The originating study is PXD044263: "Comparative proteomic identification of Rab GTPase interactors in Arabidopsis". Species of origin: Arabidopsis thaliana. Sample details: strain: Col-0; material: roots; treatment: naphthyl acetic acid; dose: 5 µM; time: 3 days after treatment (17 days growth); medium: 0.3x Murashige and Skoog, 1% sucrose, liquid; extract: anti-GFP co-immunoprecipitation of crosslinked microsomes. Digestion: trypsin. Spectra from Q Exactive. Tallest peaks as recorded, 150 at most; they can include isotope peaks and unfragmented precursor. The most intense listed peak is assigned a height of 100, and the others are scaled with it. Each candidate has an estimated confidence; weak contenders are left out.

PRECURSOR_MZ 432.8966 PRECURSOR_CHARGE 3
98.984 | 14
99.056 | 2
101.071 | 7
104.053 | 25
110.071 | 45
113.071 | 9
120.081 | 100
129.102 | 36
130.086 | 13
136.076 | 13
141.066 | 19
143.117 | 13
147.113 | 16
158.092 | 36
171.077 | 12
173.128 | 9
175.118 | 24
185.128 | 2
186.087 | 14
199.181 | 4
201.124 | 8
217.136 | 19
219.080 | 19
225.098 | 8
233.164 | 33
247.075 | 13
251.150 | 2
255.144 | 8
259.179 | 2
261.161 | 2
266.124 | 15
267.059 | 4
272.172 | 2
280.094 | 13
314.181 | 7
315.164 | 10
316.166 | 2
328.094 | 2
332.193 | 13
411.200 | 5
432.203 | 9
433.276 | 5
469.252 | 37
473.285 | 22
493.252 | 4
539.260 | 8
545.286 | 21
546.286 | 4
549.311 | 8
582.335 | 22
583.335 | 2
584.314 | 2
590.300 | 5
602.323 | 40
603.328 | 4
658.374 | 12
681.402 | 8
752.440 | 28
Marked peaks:
147.11 y1 +K
332.19 y3 +QG
469.25 y4 +H
582.34 y5 +I
681.40 y6 +V
752.44 y7 +A
186.09 b2 +NA
129.10 y1-H2O
130.09 y1-NH3
314.18 y3-H2O
315.16 y3-NH3
158.09 a2
316.17 internal-MIA
101.07 imm Q
104.05 imm M
110.07 imm H
583.34 y5 isotope
Candidate peptides:
#1 NADMIAVIHQGK, probability 0.99
Modified residues: none
Chemical formula: C55H93N17O17S
Calculated monoisotopic mass: 1295.6656 Da
Error: +1.8 ppm
Matched intensity: 38%
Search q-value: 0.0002
Observed mass: 1295.668 Da
Residues whose order the peaks leave open: N1-A2, D3-I5, Q10-G11